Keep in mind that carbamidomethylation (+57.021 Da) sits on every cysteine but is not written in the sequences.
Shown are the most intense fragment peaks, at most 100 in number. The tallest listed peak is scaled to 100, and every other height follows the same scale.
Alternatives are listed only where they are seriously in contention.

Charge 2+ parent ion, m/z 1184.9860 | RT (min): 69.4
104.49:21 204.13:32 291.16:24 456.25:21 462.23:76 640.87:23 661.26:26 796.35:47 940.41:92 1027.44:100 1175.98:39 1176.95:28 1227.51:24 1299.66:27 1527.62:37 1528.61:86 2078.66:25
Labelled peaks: 204.13 (y2) | 291.16 (y3) | 462.23 (y6) | 796.35 (y10) | 940.41 (y12) | 1027.44 (y13) | 1227.51 (y15) | 1527.62 (y19) | 661.26 (b8-H2O) | 1175.98 (parent-H2O++)
Likeliest peptide: FGGESGGSYGGGEEASGSGGGYGGGSGK - 90%
Mods: none; Theoretical neutral mass: 2367.9476 Da; Precursor error: +4.2 ppm; Matched intensity: 68%; Organism: Homo sapiens; Neutral mass: 2367.957 Da

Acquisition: This one is from Homo sapiens. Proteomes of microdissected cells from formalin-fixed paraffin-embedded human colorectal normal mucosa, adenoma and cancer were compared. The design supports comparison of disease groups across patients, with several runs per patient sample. Conditions of this sample: material: colorectal tissue, microdissected cells (FFPE); clinical group: normal mucosa. Fragmented using HCD.